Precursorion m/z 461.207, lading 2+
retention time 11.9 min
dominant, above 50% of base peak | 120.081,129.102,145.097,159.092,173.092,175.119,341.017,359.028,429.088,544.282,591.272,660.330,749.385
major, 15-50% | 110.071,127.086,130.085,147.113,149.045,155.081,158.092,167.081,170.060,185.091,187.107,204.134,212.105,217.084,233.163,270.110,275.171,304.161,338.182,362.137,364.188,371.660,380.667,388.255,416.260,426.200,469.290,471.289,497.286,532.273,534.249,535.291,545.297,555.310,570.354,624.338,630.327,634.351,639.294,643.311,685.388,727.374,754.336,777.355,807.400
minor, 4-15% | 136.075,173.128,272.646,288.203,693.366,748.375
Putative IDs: {"GSWGTEER": "99%"}
Elemental formula: C38H56N12O15
Calculated monoisotopic mass: 920.3988 Da
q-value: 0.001
From protein: Galectin-9 (LGALS9, Q3MHZ8)
Position in protein: 80-87
Precursor neutral mass: 920.399 Da
Order not fixed by the main ion series: G1-S2, T5-E6
Assigned peaks:
  175.119 y1+
  304.161 y2+
  534.249 y4+
  591.272 y5+
  777.355 y6+
  158.092 y1-NH3+
  380.667 y6-NH3++
  159.092 imm W

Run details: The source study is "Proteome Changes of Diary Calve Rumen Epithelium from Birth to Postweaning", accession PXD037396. The specimen is from Bos taurus. Sample conditions: strain: Holstein; material: rumen epithelium. Digestion protease: trypsin. MS instrument: Q Exactive HF | fragmentation: HCD.